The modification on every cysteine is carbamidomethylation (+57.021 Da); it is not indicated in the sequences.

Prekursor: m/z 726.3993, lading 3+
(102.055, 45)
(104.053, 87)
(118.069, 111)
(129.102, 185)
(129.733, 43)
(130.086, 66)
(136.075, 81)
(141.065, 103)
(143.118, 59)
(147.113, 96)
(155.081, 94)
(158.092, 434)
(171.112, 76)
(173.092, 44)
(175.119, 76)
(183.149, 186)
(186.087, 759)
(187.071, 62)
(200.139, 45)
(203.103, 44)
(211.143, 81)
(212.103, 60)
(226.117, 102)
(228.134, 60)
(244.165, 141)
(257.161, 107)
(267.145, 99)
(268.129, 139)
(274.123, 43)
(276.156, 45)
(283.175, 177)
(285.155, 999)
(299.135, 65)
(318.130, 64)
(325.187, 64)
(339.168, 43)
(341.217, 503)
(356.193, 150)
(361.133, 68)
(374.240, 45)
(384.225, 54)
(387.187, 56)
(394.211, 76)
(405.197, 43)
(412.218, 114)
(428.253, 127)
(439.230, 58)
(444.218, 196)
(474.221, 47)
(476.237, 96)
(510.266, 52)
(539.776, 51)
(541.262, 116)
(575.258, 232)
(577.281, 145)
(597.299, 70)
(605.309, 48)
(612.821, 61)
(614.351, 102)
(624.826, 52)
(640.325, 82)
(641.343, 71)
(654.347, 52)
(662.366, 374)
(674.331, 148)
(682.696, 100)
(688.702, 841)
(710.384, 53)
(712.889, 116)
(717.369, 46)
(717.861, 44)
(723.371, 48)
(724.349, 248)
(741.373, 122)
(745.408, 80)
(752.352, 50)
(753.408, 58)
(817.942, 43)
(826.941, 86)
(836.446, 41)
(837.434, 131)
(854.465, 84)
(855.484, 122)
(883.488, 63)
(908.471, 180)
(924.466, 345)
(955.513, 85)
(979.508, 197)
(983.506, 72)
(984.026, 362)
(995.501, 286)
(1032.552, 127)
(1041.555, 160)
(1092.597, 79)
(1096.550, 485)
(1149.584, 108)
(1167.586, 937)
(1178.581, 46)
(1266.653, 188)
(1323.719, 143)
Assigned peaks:
688.702	y22 3+
341.217	y3
662.366	y14 2+
984.026	y21 2+
183.149	a2
129.102	y1-H2O
283.175	internal PGK
1041.555	y11
1323.719	y14
244.165	y2
1032.552	y22 2+
428.253	y4
855.484	y9
712.889	y15 2+
541.262	internal PGGSIE
412.218	b5
614.351	y6
147.113	y1
826.941	y17 2+
955.513	y20 2+
854.465	b9
211.143	b2
171.112	y3 2+
394.211	b5-H2O
130.086	y1-NH3
299.135	internal PGGS
325.187	b4
883.488	y18 2+
212.103	internal PGG
753.408	b8
387.187	internal GSIE
384.225	a5
654.347	b7
717.369	b16-NH3 2+
102.055	immonium E
817.942	y17-H2O 2+
836.446	b9-H2O
Top candidate: LPGGSIEVTPGKGEGAISVSPPK, firm, 99%
Modifications: none
Calculated mass: 2176.1739 Da
Bonds covered: 16 of 22
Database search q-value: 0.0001
Probably co-isolated: NAVATASIFTAEEK (2+, m/z 726.37): b2 186.087, y2 276.156, b3 285.155, b4 356.193, y3 405.197, y4 476.237, y5 577.281, y6 724.349, y7 837.434, y8 924.466, y9 995.501, y10 1096.550, y11 1167.586, y12 1266.653

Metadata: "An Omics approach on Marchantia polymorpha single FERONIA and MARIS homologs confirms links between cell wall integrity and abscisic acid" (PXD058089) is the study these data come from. The material is from Marchantia polymorpha. Sample details: run type: fraction series; material: thallus with rhizoids; pooled conditions: Tak-1, Tak-2, Mpfer-1, Mpmri-1; extract: strong cation exchange fractionation; fraction: SCX fraction 5. The protease here was trypsin. Measured on Q Exactive Plus (HCD).